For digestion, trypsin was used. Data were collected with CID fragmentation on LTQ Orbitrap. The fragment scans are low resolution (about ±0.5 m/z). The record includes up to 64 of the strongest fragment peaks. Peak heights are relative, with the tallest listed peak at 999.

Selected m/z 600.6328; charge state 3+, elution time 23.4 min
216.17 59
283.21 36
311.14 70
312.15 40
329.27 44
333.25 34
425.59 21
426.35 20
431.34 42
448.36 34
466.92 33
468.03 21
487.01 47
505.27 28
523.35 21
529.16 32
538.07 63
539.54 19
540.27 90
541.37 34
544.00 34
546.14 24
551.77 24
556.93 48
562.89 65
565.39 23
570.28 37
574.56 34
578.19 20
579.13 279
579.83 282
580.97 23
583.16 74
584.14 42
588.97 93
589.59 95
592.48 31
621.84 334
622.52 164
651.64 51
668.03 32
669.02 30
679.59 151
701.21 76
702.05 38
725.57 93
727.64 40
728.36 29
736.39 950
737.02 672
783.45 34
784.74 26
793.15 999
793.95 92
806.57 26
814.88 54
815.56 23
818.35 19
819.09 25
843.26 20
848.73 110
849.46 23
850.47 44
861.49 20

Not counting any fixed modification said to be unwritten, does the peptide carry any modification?
No.

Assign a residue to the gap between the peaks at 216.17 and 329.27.
The distance between the peaks is 113.10, which fits the residue mass of leucine or isoleucine (L/I), 113.08.

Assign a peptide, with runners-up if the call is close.
NTINDPNVAGKLDDADK
Conf.: 99%
Competing matches: nothing close

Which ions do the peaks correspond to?
216.17 -> b2+; 329.27 -> b3+; 333.25 -> y3+; 466.92 -> y9++; 540.27 -> b5-H2O+; 541.37 -> b5-H2O+ isotope; 621.84 -> y12++; 679.59 -> y13++; 725.57 -> b14-H2O++; 736.39 -> y14++; 793.15 -> y15++; 861.49 -> y8+

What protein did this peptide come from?
Heat shock 70 kDa protein 4 (P11145), residues 554 to 570; it is shared, with other genes numbering 1.

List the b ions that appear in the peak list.
b2 and b3.